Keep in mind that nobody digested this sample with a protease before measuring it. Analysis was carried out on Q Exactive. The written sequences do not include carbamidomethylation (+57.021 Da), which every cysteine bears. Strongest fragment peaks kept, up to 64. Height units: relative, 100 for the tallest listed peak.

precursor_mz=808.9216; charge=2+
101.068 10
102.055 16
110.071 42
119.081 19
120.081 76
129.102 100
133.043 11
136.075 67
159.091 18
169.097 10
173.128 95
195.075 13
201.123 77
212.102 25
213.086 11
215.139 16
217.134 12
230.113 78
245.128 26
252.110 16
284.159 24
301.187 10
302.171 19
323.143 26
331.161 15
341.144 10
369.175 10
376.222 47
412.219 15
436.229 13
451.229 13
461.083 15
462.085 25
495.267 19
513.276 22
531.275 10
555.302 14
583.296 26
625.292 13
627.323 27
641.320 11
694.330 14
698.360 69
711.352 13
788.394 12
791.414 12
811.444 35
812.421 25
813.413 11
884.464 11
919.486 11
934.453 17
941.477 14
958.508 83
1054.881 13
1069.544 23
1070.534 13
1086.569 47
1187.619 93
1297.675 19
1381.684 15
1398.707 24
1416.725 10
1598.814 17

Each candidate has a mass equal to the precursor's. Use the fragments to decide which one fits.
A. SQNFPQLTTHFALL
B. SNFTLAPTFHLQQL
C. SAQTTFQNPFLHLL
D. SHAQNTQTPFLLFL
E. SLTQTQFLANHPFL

E.

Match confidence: probable
Fragment assignments:
110.071	Imm-H
120.081	Imm-F
173.128	a2
201.123	b2
212.102	int TQ-H2O
215.139	int LT
217.134	int PF-CO
230.113	int TQ
245.128	int PF
252.110	int NH
284.159	b3-H2O
302.171	b3
323.143	int ANH
331.161	int TQT
376.222	y3
412.219	b4-H2O
436.229	int LANH
495.267	y4-H2O
513.276	y4
531.275	b5
627.323	y5
641.320	b6-H2O
698.360	y6
788.394	b7-H2O
811.444	y7
919.486	b8
941.477	y8-NH3
958.508	y8
1069.544	y9-NH3
1086.569	y9
1187.619	y10
1297.675	y11-H2O
1398.707	y12-H2O
1416.725	y12